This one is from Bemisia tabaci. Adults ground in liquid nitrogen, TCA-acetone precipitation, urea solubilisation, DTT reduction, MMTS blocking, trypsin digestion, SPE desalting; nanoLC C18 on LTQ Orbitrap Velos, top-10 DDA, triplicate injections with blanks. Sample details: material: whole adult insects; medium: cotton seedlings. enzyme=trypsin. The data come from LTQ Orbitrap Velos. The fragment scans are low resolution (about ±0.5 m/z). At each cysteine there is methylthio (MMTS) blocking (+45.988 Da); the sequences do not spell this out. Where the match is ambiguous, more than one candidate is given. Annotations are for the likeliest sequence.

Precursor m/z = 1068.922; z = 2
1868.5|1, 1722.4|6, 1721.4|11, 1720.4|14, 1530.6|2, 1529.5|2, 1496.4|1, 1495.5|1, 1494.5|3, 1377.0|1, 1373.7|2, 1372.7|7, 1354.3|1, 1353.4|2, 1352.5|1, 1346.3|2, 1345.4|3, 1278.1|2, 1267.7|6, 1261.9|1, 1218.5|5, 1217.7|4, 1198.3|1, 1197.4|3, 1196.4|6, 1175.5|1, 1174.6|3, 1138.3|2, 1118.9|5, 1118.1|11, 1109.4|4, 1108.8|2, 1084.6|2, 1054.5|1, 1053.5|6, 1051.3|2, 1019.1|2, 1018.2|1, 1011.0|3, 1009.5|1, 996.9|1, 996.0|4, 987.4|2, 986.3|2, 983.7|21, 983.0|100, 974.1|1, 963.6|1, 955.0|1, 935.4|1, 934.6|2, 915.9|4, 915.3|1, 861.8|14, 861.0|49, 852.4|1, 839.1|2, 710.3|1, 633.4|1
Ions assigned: 861.0 (y14 2+), 983.0 (y16 2+), 1196.4 (y10), 1197.4 (y10 isotope), 1345.4 (y11), 1346.3 (y11 isotope), 1494.5 (y12), 1495.5 (y12 isotope), 1720.4 (y14), 1721.4 (y14 isotope)
ID: TAPFPECCPIFECEEGVK - confident, 99%
PTMs: only the fixed ones | Share of listed intensity explained: 56% | From protein: Single domain-containing protein (BEMITA_LOCUS2904, A0A9P0F0C3) | Protein positions: 117-134 | Species: Bemisia tabaci | Residues the ladder does not order: T1-A2, P3-F4, P5-E6, P9-K18